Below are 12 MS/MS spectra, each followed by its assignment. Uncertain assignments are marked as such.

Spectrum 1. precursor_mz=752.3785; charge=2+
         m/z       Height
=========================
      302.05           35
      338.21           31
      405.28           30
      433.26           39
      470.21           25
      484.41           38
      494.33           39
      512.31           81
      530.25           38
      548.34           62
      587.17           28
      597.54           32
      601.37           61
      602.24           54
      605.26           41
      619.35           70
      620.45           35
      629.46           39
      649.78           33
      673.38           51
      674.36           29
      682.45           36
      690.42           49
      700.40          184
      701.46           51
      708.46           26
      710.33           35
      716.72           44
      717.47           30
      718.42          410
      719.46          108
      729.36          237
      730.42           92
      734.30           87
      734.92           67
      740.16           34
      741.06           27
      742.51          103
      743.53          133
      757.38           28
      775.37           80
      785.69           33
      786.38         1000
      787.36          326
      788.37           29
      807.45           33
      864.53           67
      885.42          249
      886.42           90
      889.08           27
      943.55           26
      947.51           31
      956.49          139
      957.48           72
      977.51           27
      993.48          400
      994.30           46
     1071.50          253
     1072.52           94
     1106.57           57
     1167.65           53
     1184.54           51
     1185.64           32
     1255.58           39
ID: FTALDAVGPYEALH
Certainty: 99%
Peak identities: 302.05: b3-H2O, 405.28: a4, 433.26: b4, 530.25: b5-H2O, 548.34: b5, 601.37: b6-H2O, 619.35: b6, 620.45: b6 13C, 690.42: a7, 700.40: b7-H2O, 701.46: b7-H2O 13C, 718.42: b7, 719.46: b7 13C, 729.36: y6, 730.42: y6 13C, 743.53: precursor-H2O++, 757.38: b8-H2O, 775.37: b8, 786.38: y7, 787.36: y7 13C, 885.42: y8, 886.42: y8 13C, 956.49: y9, 957.48: y9 13C, 1071.50: y10, 1072.52: y10 13C, 1184.54: y11, 1185.64: y11 13C, 1255.58: y12

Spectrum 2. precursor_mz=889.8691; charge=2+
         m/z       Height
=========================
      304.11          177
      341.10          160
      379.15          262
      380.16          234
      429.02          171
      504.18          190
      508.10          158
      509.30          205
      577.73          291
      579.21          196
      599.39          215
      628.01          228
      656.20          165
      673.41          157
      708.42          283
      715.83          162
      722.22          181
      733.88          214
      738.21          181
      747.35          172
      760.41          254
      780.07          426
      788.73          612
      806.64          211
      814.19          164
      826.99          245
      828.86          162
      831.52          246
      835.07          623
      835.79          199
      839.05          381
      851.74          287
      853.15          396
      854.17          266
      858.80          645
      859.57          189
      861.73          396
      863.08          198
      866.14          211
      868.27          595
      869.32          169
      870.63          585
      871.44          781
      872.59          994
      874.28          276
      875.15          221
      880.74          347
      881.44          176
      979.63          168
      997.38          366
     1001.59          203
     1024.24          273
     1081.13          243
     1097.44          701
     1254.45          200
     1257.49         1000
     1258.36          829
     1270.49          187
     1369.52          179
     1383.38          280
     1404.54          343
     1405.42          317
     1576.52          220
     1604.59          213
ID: TTGNFC[Carbamidomethyl]TQC[Carbamidomethyl]EAEGFR at M+1
Certainty: 98%
Peak identities: 304.11: y2-H2O, 379.15: y3, 504.18: b5-NH3, 508.10: y4, 579.21: y5, 708.42: y6, 788.73: y13++, 839.05: y14++, 868.27: y7, 869.32: y7 13C, 880.74: precursor-H2O++, 1097.44: y9, 1257.49: y10, 1258.36: y10 13C, 1270.49: b11, 1404.54: y11, 1405.42: y11 13C

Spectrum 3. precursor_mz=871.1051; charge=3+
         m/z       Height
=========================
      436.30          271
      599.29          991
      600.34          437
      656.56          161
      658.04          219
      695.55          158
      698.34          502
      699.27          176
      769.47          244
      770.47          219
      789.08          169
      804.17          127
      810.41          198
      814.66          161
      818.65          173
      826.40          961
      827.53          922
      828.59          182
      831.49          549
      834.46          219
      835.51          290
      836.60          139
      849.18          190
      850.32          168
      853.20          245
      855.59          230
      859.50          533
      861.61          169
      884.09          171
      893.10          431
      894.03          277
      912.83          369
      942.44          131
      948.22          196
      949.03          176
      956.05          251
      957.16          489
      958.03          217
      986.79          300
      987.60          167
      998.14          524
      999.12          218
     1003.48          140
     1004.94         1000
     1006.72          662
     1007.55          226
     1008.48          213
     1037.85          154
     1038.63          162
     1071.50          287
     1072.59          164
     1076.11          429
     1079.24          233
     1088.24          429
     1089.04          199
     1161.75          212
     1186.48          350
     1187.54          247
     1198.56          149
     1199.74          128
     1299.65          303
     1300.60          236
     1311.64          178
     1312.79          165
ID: VKEETGGQGVNVILDNMGAVYFNR at M+1
Certainty: 90%
Peak identities: 436.30: y3, 599.29: y4, 600.34: y4 13C, 656.56: b13++, 698.34: y5, 699.27: y5 13C, 769.47: y6, 818.65: b16-H2O++, 826.40: y7, 884.09: b17-H2O++, 893.10: b17++, 957.16: b19++, 1006.72: b20++, 1071.50: y9, 1072.59: y9 13C, 1079.24: b21-H2O++, 1088.24: b21++, 1161.75: b22++, 1186.48: y10, 1187.54: y10 13C, 1198.56: b12, 1199.74: b12 13C, 1299.65: y11, 1300.60: y11 13C, 1311.64: b13, 1312.79: b13 13C

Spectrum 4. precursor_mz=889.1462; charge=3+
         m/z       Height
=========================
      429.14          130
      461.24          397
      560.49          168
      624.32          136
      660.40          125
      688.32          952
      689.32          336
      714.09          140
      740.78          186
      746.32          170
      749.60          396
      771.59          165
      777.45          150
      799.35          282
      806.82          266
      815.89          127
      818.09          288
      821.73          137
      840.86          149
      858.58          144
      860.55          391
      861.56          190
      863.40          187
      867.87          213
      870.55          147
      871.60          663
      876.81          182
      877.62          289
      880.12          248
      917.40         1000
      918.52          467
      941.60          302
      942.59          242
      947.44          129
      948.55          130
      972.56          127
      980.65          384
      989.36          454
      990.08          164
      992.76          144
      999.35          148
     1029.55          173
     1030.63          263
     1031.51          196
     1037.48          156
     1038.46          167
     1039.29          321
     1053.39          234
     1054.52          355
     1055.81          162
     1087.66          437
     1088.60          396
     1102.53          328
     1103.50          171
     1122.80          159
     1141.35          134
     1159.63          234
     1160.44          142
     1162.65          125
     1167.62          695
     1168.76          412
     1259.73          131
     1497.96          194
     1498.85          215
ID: WAM[Oxidation]LAVPGVLIPEALGLGNWVDAQK at M+1
Certainty: 98%
Peak identities: 461.24: y4, 560.49: y5, 660.40: a6, 688.32: b6, 689.32: b6 13C, 746.32: y6, 749.60: y14++, 818.09: b16++, 860.55: y7, 861.56: y7 13C, 917.40: y8, 918.52: y8 13C, 941.60: b9, 989.36: y19++, 1030.63: y9, 1031.51: y9 13C, 1038.46: y20++, 1053.39: b20++, 1054.52: b10, 1087.66: y10, 1102.53: b21++, 1167.62: b11, 1168.76: b11 13C, 1259.73: b24++, 1497.96: y14, 1498.85: y14 13C

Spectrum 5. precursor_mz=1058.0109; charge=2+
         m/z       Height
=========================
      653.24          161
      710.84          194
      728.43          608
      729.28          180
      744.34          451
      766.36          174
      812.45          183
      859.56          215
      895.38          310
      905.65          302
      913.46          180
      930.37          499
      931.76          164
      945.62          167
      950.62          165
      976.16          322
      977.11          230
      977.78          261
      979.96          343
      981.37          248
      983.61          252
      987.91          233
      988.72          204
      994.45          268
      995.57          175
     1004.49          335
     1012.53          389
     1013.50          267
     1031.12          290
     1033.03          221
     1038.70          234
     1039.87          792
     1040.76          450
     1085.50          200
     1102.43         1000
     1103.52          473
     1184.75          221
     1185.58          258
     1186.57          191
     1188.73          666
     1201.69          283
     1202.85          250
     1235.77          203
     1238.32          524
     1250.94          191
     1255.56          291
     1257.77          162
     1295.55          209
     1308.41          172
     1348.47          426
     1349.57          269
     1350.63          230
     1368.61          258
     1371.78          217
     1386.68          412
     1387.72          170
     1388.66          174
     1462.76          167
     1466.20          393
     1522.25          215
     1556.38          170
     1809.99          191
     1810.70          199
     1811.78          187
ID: SLSYDSLFVNEMPQVVANT at M+1
Certainty: 90%
Peak identities: 653.24: b6, 728.43: y7, 729.28: y7 13C, 766.36: b7, 859.56: y8, 895.38: b8-H2O, 913.46: b8, 994.45: b9-H2O, 995.57: b9-H2O 13C, 1012.53: b9, 1013.50: b9 13C, 1085.50: y10-NH3, 1102.43: y10, 1103.52: y10 13C, 1201.69: y11, 1202.85: y11 13C, 1255.56: b11, 1348.47: y12, 1349.57: y12 13C, 1368.61: b12-H2O, 1386.68: b12, 1387.72: b12 13C, 1809.99: b16

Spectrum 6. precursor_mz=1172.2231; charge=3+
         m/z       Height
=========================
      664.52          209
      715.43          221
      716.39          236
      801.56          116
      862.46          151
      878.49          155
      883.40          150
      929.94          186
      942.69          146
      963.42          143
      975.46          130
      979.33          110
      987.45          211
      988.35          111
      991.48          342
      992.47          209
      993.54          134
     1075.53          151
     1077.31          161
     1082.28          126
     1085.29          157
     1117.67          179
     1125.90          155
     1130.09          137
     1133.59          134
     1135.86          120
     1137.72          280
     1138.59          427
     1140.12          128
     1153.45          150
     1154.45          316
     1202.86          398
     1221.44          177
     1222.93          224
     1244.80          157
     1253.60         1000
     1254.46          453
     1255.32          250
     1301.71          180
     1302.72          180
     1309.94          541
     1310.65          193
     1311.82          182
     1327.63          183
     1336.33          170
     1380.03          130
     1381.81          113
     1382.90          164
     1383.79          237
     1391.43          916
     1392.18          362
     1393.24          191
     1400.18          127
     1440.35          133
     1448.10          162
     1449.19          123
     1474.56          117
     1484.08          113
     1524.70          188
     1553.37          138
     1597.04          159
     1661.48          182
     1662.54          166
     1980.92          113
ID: YNNPIIYITENGM[Oxidation]DQEGSEPLEETLNDQLR at M+3
Certainty: 40%
Runners-up: YNNPIIYITEN[Deamidated]GM[Oxidation]DQEGSEPLEETLNDQLR at M+2 (confidence 15%)
Peak identities for the leading candidate: 664.52: y11++, 715.43: b6, 878.49: b7, 929.94: y16++, 987.45: y17++, 991.48: b8, 992.47: b8 13C, 1075.53: b9-NH3, 1117.67: y9, 1221.44: b10, 1253.60: b22-H2O++, 1310.65: y11-NH3, 1311.82: y11-NH3 13C, 1327.63: y11

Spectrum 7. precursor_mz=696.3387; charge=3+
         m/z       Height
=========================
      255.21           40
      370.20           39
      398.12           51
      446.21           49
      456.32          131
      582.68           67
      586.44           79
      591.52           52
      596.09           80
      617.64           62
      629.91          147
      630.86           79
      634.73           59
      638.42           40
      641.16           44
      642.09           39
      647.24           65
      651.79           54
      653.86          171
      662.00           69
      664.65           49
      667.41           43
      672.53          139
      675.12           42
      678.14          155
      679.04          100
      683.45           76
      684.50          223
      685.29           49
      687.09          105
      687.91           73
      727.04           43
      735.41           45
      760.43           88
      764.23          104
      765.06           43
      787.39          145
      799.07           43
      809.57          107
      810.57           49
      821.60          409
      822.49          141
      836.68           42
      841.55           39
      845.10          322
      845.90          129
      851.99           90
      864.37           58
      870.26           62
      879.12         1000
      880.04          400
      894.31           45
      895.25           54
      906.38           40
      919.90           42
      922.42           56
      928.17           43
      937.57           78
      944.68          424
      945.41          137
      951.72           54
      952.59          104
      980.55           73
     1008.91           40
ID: AGAMDN[Deamidated]GDGIAVGWLGHAVFK
Certainty: 55%
Peak identities: 446.21: b5, 653.86: y19+++, 678.14: y13++, 764.23: y15++, 821.60: y16++, 879.12: y17++, 944.68: y18++

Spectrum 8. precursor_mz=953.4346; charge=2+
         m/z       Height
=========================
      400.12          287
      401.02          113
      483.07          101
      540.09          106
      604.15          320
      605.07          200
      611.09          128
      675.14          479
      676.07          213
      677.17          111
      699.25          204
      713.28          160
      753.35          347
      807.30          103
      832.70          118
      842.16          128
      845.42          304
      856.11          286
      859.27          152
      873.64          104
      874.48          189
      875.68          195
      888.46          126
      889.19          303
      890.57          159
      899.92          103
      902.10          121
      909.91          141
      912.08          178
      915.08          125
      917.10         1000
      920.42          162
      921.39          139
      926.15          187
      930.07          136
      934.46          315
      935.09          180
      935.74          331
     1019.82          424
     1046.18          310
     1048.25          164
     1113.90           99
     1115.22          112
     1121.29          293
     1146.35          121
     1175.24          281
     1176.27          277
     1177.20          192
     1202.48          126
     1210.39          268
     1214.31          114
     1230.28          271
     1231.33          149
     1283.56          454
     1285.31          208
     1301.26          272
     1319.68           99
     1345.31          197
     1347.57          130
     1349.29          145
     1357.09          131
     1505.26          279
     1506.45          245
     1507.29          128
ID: GVNEC[Carbamidomethyl]GIESNAVAGM[Oxidation]PAGR at M+1
Certainty: 98%
Peak identities: 400.12: y4 or b4, 604.15: y6, 675.14: y7, 676.07: y7 13C, 753.35: y15++, 842.16: b8-NH3, 845.42: y9, 859.27: b8, 1046.18: y11, 1175.24: y12, 1230.28: b12, 1231.33: b12 13C, 1301.26: b13, 1345.31: y14, 1505.26: b15 or y15

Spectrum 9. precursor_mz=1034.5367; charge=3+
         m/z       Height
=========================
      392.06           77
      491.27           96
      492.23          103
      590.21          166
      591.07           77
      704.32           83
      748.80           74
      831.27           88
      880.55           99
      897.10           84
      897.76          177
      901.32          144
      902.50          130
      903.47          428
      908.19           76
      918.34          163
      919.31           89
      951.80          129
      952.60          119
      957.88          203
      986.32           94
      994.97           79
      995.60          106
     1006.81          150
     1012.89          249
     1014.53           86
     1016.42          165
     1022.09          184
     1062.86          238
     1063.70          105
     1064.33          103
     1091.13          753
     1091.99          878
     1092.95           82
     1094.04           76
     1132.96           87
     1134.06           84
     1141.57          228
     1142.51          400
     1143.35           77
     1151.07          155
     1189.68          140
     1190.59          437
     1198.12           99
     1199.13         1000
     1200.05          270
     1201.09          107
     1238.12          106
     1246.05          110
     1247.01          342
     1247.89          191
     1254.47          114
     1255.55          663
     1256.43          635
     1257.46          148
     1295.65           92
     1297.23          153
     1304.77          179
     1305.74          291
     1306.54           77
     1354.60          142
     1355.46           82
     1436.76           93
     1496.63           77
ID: VEYVVLNTGATM[Oxidation]PLVGLGTGSDGSLPLHER at M+3
Certainty: 80%
Runners-up: VEYVVLN[Deamidated]TGATM[Oxidation]PLVGLGTGSDGSLPLHER at M+2 (confidence 10%)
Peak identities for the leading candidate: 392.06: b3, 491.27: b4, 590.21: b5, 591.07: b5 13C, 748.80: y15++, 831.27: b16++ or y25-H2O+++, 903.47: y18++ or y27+++, 918.34: b8, 919.31: b8 13C, 1062.86: y21++, 1091.13: y22++, 1141.57: y23++, 1255.55: y25++, 1304.77: y26++, 1354.60: y27++

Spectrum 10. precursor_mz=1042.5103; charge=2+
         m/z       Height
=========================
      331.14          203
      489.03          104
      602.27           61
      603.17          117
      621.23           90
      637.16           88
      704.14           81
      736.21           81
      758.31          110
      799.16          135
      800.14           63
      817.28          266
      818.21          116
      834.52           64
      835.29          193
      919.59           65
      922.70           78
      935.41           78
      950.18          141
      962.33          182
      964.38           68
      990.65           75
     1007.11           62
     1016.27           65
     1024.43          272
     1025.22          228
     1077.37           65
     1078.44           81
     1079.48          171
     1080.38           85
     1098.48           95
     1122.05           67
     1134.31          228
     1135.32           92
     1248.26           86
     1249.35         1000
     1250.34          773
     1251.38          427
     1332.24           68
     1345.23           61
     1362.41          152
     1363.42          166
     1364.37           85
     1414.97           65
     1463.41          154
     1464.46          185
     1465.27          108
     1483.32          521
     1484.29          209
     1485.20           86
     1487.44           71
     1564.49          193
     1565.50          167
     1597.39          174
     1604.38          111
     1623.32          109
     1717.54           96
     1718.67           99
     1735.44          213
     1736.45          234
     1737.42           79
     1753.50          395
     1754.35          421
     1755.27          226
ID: VDTGFTTIN[Deamidated]GDGFSLNIPSK
Certainty: 99%
Peak identities: 331.14: y3, 603.17: b6-H2O, 621.23: b6, 704.14: b7-H2O, 758.31: y7, 817.28: b8-H2O, 818.21: b8-H2O 13C, 835.29: b8, 935.41: y18++, 950.18: b9, 962.33: y9, 1007.11: b10, 1077.37: y10, 1122.05: b11, 1134.31: y11, 1135.32: y11 13C, 1249.35: y12, 1250.34: y12 13C, 1345.23: y13-NH3, 1362.41: y13, 1463.41: y14, 1564.49: y15, 1565.50: y15 13C, 1735.44: b17-H2O, 1736.45: b17-H2O 13C, 1753.50: b17, 1754.35: b17 13C

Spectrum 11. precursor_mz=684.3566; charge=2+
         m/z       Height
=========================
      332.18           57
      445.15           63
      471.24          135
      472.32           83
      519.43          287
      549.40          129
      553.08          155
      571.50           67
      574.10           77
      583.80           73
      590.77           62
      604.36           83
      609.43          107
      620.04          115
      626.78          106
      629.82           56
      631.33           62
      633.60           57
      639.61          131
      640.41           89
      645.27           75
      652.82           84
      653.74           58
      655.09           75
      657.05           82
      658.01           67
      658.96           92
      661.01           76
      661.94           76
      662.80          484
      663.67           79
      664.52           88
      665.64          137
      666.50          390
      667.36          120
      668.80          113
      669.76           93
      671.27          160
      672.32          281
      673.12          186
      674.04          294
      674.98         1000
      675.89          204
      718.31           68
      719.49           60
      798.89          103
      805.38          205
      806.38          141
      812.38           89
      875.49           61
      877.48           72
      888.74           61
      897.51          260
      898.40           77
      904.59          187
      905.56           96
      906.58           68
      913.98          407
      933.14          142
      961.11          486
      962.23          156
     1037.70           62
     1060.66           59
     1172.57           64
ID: DFSLVSFHSISK at M+1
Certainty: 99%
Peak identities: 332.18: b3-H2O, 445.15: b4-H2O, 571.50: y5, 631.33: b6-H2O, 674.98: precursor-H2O++, 718.31: y6, 805.38: y7, 904.59: y8, 905.56: y8 13C

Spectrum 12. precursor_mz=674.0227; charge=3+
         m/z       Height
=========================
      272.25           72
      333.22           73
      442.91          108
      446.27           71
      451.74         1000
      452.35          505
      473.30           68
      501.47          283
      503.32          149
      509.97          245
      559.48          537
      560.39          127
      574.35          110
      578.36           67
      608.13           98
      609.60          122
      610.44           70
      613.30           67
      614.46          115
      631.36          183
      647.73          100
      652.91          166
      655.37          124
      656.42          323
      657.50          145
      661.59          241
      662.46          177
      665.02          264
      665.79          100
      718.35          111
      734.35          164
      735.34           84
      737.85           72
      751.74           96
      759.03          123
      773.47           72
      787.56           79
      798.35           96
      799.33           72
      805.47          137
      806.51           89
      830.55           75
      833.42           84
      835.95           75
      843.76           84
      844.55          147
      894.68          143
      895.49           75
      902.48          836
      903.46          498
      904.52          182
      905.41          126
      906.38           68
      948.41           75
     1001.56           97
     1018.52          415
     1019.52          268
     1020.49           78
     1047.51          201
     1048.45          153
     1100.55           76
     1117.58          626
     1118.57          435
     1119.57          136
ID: GAANVDYTLLVPSSGAGITGR at M+1
Certainty: 99%
Peak identities: 333.22: y3, 442.91: y10-H2O++, 446.27: y4, 451.74: y10++, 501.47: y11++, 503.32: y5, 509.97: b10++, 559.48: b11++, 574.35: y6, 608.13: b12++, 613.30: y7-H2O, 614.46: y13++, 631.36: y7, 665.02: y14++, 718.35: y8, 759.03: b16++, 805.47: y9, 806.51: y9 13C, 894.68: b19++, 902.48: y10, 903.46: y10 13C, 1001.56: y11, 1018.52: b10, 1019.52: b10 13C, 1100.55: b11-NH3, 1117.58: b11, 1118.57: b11 13C

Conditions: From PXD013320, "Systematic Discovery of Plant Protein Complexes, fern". Sample organism: Ceratopteris richardii. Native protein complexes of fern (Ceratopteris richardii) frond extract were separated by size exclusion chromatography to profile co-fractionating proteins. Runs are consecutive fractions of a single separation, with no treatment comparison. Proteins were subjected to digestion with trypsin. The experiment used Orbitrap Fusion as its mass spectrometer. Expect fragment mass errors of up to 0.5 m/z.